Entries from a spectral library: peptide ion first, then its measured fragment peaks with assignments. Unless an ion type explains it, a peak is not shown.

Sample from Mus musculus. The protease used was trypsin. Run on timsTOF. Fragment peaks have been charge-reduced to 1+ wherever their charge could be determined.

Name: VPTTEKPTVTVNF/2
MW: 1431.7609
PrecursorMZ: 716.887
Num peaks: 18
102.0552 16 Imm-E
120.0810 100 Imm-F
166.0860 24 y1
169.1335 35 a2
197.1284 47 b2
263.1025 39 y2-17
280.1291 51 y2
298.1740 20 b3
381.2129 8 b4-18
429.1992 9 int(PTTE)
527.7921 9 b10^2+
528.2668 11 b5
557.2898 14 int(PTTEK)
656.3623 17 b6
854.4609 11 b8
953.5262 12 b9
1036.5692 36 b10-18
1054.5778 21 b10
Probability: 0.99

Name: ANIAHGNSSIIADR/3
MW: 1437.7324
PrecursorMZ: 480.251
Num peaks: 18
110.0715 58 Imm-H
158.0923 12 a2
169.0604 9 b2-17
175.1187 70 y1
186.0870 38 b2
290.1461 4 y2
344.1566 3 y3-17
361.1835 60 y3
438.2331 3 y8^2+
457.2425 3 y4-17
474.2671 100 y4
507.2704 3 b5
587.3541 16 y5
678.3324 3 b7
834.3823 16 b9-18
852.3941 4 b9
932.4717 9 y9
1069.5377 8 y10
Probability: 0.99